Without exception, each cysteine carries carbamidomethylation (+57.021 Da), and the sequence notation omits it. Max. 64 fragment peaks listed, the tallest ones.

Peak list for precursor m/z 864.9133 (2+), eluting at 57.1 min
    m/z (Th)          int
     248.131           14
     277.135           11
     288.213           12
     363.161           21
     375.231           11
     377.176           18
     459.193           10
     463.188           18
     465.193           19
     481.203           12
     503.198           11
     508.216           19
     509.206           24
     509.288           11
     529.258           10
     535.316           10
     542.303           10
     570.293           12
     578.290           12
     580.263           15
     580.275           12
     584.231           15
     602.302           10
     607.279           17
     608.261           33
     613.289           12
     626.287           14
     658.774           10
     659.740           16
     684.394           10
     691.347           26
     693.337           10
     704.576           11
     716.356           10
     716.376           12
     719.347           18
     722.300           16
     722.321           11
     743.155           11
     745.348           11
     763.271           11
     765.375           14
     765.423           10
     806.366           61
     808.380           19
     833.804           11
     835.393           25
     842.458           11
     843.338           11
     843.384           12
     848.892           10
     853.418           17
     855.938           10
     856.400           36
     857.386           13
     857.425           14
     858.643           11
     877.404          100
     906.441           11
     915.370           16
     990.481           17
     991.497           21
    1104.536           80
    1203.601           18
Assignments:
- 877.404: y8
- 1104.536: y10
- 806.366: y7
- 856.400: precursor-NH3++
- 608.261: b5-NH3
- 691.347: y6
- 835.393: b7-NH3
- 363.161: b3
- 508.216: b4-H2O
- 377.176: internal YVN
- 1203.601: y11
- 990.481: y9
- 607.279: b5-H2O
- 722.300: b6-NH3
- 375.231: y3
- 602.302: y11++
Candidates: {"QFSYVNIADGMQSLR": 0.90}
PTMs: none | Calculated monoisotopic mass: 1727.8301 Da | Mass error: -10.4 ppm | Residues whose order the peaks leave open: Q1-S3, G10-Q12, S13-R15

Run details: The sample: organism: Macaca fascicularis; material: sperm. Digestion: trypsin. Acquired on timsTOF Pro.